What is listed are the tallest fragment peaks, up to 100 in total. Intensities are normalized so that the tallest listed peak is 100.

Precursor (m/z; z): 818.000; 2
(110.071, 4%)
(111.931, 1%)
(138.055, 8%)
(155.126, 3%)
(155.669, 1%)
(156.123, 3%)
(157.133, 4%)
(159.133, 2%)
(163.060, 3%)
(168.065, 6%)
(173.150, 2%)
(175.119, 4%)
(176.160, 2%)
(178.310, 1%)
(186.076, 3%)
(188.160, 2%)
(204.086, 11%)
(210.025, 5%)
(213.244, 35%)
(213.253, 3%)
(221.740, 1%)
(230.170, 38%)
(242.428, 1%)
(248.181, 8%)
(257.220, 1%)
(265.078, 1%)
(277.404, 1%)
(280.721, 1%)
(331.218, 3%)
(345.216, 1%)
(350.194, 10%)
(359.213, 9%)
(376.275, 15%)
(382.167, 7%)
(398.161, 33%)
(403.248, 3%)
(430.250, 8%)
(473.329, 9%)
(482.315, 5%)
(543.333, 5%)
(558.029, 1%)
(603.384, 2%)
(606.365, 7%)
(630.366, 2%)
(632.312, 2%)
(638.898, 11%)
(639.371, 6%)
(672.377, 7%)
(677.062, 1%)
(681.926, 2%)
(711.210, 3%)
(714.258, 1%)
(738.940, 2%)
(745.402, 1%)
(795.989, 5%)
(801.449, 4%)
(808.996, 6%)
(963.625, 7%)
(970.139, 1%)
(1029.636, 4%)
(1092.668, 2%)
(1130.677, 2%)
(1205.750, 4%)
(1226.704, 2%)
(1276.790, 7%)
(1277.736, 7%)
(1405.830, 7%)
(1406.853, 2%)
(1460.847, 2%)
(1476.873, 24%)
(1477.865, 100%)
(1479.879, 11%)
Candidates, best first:
1) [TMT6plex]-EALEK[TMT6plex]TEK[TMT6plex] (0.99)
Mods: a TMT 6/10/11-plex tag on the N-terminus, a TMT 6/10/11-plex tag on K5 and a TMT 6/10/11-plex tag on K8
Elemental formula: C64[13C]12H130N13[15N]3O22
Intensity explained: 28%
Backbone bonds with an ion: 7 of 7
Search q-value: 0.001
Protein: Alpha-actinin-4 (ACTN4, O43707)
Residues: 514-521
Neutral mass: 1633.985 Da
Identified fragments:
230.170 tag ion
376.275 y1
638.898 y7(2+)
359.213 b1
430.250 b2
1276.790 y7
963.625 y4
672.377 b4
606.365 y3
808.996 precursor-18(2+)
543.333 b3
482.315 y4(2+)
1205.750 y6
1029.636 b5
331.218 a1
1092.668 y5
630.366 b7(2+)
1130.677 b6
603.384 y6(2+)

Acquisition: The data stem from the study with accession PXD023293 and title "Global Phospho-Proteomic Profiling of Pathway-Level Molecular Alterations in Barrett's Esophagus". This sample is of Homo sapiens origin. The sample: material: esophageal biopsy; multiplexed: Barrett's esophagus, paired adjacent normal and non-Barrett's control biopsies. The peptides come from proteins digested with trypsin. Instrument = Q Exactive HF-X. Peaks come from MaxQuant's processed lists, in which most multiply charged fragments are given as 1+.